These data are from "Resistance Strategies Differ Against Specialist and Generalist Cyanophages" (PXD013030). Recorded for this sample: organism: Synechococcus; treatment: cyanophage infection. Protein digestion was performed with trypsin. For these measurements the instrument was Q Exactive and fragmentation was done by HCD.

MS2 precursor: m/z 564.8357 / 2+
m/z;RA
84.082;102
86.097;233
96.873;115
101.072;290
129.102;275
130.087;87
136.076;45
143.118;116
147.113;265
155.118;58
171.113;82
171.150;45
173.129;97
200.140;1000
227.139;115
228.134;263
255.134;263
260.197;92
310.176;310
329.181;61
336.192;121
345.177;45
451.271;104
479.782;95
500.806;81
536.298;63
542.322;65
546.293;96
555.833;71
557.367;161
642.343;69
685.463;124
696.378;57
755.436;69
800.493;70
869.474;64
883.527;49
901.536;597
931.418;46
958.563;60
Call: [Carbamidomethyl]-AVTDKPSIIK (confidence 0.70); else another sequence or form (confidence 0.30)
Observed mass: 1127.657 Da
Annotated peaks:
84.082 immonium K-NH3
86.097 immonium L/I
101.072 a1
129.102 y1-H2O
130.087 y1-NH3
147.113 y1
200.140 a2
228.134 b2
260.197 y2
329.181 b3
345.177 int. TDK
451.271 y8(2+)
500.806 y9(2+)
555.833 precursor-H2O(2+)
557.367 y5
685.463 y6
800.493 y7
869.474 b8
883.527 y8-H2O
901.536 y8